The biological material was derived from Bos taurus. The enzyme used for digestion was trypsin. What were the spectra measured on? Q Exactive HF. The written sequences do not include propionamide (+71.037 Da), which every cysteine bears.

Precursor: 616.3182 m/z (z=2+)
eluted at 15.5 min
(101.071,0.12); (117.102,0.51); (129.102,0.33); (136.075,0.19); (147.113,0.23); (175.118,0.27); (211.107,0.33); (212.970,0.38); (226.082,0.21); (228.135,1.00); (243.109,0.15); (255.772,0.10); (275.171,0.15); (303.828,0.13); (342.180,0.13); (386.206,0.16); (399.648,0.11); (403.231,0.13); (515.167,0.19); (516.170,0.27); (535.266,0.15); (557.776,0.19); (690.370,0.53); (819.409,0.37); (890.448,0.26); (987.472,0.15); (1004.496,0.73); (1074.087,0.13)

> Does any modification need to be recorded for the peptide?
No reportable modification.

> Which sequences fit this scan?
VQNAESSLQQK (near certain, 99%)

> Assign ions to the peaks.
- immonium Q, 101.071
- y1-H2O, 129.102
- y1, 147.113
- b2-NH3, 211.107
- b2, 228.135
- int QN, 243.109
- y2, 275.171
- b3, 342.180
- y3-NH3, 386.206
- y3, 403.231
- y10-H2O^2, 557.776
- y6, 690.370
- y7, 819.409
- y8, 890.448
- y9-NH3, 987.472
- y9, 1004.496

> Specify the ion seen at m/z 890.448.
The m/z 890.448 peak is y8, meaning the last 8 residues (AESSLQQK), charge 1+.

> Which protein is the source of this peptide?
RUN and FYVE domain-containing protein 1 (RUFY1, A0AAA9T405), residues 452 to 462.